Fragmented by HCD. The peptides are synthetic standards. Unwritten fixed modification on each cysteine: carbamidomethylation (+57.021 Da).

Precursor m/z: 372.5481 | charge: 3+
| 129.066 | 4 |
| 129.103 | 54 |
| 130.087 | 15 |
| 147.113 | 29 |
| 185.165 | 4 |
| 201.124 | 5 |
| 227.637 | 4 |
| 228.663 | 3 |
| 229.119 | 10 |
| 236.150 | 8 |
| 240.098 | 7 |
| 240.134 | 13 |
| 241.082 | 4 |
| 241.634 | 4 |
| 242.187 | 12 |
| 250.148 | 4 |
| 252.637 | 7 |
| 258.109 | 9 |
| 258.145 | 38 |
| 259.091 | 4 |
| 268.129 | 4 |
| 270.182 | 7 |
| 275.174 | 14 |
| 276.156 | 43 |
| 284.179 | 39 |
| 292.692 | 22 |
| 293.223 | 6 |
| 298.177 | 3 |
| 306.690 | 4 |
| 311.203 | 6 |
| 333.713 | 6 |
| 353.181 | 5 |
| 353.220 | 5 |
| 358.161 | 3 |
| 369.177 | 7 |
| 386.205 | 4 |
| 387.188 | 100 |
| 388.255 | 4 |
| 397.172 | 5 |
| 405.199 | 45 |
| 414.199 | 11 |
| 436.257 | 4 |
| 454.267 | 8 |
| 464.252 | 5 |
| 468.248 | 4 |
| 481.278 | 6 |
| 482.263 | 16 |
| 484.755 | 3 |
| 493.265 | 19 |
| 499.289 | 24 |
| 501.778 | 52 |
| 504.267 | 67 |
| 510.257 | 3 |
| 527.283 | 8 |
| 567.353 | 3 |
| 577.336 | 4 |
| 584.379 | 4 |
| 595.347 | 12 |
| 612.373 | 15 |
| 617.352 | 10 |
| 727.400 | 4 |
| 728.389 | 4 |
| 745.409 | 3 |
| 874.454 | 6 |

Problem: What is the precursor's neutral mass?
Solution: In daltons, 1114.622, from (m/z − 1.00728) × 3.

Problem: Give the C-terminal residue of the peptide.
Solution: It is lysine (K).

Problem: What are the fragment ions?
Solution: y1-H2O = 129.10, y1-NH3 = 130.09, y1 = 147.11, internal VE-CO = 201.12, internal VE = 229.12, internal EQ-H2O = 240.10, internal EE-H2O = 241.08, b4-NH3²⁺ = 241.63, b2 = 242.19, b4²⁺ = 250.15, y4²⁺ = 252.64, internal EQ = 258.11, y2-H2O = 258.15, internal EE = 259.09, y2 = 276.16, b5-NH3²⁺ = 298.18, b5²⁺ = 306.69, b3-H2O = 353.22, internal VEE = 358.16, internal KEQ = 386.21, y3-H2O = 387.19, y3 = 405.20, b4-H2O = 481.28, b4-NH3 = 482.26, y8-NH3²⁺ = 493.27, b4 = 499.29, y8²⁺ = 501.78, y4 = 504.27, a5 = 584.38, b5-NH3 = 595.35, b5 = 612.37, y5 = 617.35, y6-H2O = 727.40, y6-NH3 = 728.39, y6 = 745.41, y7 = 874.45

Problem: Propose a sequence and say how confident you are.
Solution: LKEQLVEEK 99%

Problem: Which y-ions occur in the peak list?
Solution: y1, y2, y3, y4, y5, y6, y7 and y8.

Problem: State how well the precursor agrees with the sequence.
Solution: Compared with the calculated m/z (372.5484), the error amounts to -0.8 ppm.

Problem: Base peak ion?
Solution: m/z 387.188 represents y3-H2O, namely the last 3 residues (EEK), charge 1+ after loss of water.

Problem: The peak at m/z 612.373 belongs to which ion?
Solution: m/z 612.373 = b5; the first 5 residues (LKEQL), charge 1+.